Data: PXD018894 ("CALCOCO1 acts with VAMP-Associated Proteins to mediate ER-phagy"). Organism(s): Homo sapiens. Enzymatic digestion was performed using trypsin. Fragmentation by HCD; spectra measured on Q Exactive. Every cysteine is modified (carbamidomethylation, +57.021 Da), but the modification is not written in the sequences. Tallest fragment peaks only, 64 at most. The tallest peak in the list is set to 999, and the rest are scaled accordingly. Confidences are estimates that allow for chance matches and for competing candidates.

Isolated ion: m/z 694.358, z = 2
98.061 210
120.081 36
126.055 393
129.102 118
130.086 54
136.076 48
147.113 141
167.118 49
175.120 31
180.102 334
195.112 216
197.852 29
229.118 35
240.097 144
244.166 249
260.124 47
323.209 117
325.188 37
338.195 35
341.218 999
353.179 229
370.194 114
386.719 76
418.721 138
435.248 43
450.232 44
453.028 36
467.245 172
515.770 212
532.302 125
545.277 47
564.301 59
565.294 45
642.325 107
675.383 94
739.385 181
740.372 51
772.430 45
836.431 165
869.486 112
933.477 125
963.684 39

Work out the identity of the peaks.
- 147.113: y(1)
- 545.277: y(5)
- 642.325: y(6)
- 739.385: y(7)
- 370.194: y(7)²⁺
- 836.431: y(8)
- 418.721: y(8)²⁺
- 933.477: y(9)
- 467.245: y(9)²⁺
- 515.770: y(10)²⁺
- 564.301: y(11)²⁺
- 129.102: y(1)-H2O
- 130.086: y(1)-NH3
- 675.383: y(7)-CH4SO
- 338.195: y(7)-CH4SO²⁺
- 772.430: y(8)-CH4SO
- 386.719: y(8)-CH4SO²⁺
- 869.486: y(9)-CH4SO
- 435.248: y(9)-CH4SO²⁺
- 532.302: y(11)-CH4SO²⁺

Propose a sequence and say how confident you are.
LM(+15.99)PPPPPPPGPM(+15.99)K, probability 0.98

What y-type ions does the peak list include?
y1, y5, y6, y7, y8, y9, y10 and y11.